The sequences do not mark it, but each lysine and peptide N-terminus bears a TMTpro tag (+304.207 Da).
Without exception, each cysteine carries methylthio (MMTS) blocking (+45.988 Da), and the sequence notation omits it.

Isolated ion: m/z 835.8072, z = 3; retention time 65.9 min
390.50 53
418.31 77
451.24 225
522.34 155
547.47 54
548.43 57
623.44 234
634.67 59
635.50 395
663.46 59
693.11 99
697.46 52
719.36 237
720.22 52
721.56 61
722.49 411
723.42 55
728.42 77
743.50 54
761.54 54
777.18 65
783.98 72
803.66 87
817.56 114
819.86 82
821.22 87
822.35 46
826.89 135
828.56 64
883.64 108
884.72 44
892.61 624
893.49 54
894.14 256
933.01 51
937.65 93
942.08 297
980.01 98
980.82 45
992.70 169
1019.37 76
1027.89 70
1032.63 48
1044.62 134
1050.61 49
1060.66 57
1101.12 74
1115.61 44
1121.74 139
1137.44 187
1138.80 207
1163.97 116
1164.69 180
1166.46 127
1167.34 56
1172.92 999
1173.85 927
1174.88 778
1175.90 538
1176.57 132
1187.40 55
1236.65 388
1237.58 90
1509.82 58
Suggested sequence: LEGDMSLADKDVTAK
Assignment confidence: 99%
Mods: only the fixed ones; Precursor mass error: +0.8 ppm; Cleavages seen: 11 of 14; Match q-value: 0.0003; From protein: Protein AHNAK2 (AHNAK2, Q8IVF2); Organism: Homo sapiens; Neutral mass: 2504.400 Da; Order taken from the database: G3-D4, S6-L7, K10-D11
Peak labels: b11^2 892.61 | y4 722.49 | y6^2 635.50 | b9 1236.65 | b12^2 942.08 | y11^2 894.14 | b4 719.36 | y3 623.44 | y1 451.24 | b13^2 992.70 | y2 522.34 | b8 1121.74 | y14^2 1044.62 | b11-H2O^2 883.64 | y7^2 693.11 | y13^2 980.01 | b9+i 1237.58 | y8^2 728.42 | b1 418.31 | y10^2 828.56 | y4+i 723.42 | b2 547.47 | b4+i 720.22 | b12-H2O^2 933.01 | b7 1050.61 | b7-H2O 1032.63

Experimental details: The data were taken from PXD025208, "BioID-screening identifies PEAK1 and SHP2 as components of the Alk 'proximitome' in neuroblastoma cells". Species of origin: Homo sapiens. Sample conditions: strain: neuroblastoma cell line expressing inducible ALK-BirA*; material: cells; extract: streptavidin pull-down of biotinylated proteins. The digestion used trypsin. Fragmentation was carried out by CID, with Orbitrap Fusion Lumos as the instrument. Fragments were measured at unit resolution, so match them within 0.5 m/z.